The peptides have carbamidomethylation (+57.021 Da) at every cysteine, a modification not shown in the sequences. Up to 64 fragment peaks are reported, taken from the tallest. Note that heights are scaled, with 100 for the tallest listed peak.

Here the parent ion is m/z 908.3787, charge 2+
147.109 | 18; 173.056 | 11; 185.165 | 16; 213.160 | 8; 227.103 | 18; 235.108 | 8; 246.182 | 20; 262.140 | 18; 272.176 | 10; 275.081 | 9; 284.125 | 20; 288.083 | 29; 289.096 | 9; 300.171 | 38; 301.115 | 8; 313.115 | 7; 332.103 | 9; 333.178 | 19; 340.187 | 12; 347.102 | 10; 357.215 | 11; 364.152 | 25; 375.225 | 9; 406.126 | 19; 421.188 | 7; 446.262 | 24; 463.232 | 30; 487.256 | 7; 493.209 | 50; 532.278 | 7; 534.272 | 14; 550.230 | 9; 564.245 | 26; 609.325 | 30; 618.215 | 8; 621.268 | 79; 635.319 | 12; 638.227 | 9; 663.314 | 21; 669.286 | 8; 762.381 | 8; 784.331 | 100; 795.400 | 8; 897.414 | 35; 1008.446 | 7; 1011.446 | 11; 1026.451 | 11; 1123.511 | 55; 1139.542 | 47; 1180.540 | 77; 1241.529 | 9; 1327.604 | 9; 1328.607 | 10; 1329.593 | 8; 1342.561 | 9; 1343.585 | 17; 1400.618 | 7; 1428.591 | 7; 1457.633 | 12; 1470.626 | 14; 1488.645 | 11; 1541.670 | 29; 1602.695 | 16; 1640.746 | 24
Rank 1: GDDAGGYGPEIYGACADK
Match confidence: firm, 99%
PTMs: only the fixed ones
Cleavages seen: 15 of 17
Observed mass: 1814.743 Da
Peak annotations:
m/z 262.14: y2
m/z 333.18: y3
m/z 493.21: y4
m/z 564.25: y5
m/z 621.27: y6
m/z 784.33: y7
m/z 897.41: y8
m/z 1026.45: y9
m/z 1123.51: y10
m/z 1180.54: y11
m/z 1343.59: y12
m/z 1400.62: y13
m/z 1457.63: y14
m/z 173.06: b2
m/z 288.08: b3
m/z 1008.45: y9-H2O
m/z 618.22: b7-H2O
m/z 227.10: internal-PE
m/z 284.13: internal-GPE
m/z 289.10: internal-GAC
m/z 301.12: internal-DAGG
m/z 340.19: internal-PEI
m/z 347.10: internal-CAD

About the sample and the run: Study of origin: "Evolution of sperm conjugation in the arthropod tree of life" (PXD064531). Conditions of this sample: organism: Cuerna striata; material: spermatostyles (pooled from several males); extract: SDS-PAGE gel slice, in-gel tryptic digest; fraction: gel slice 4. enzyme=trypsin. Instrument for these spectra: Orbitrap Fusion Lumos.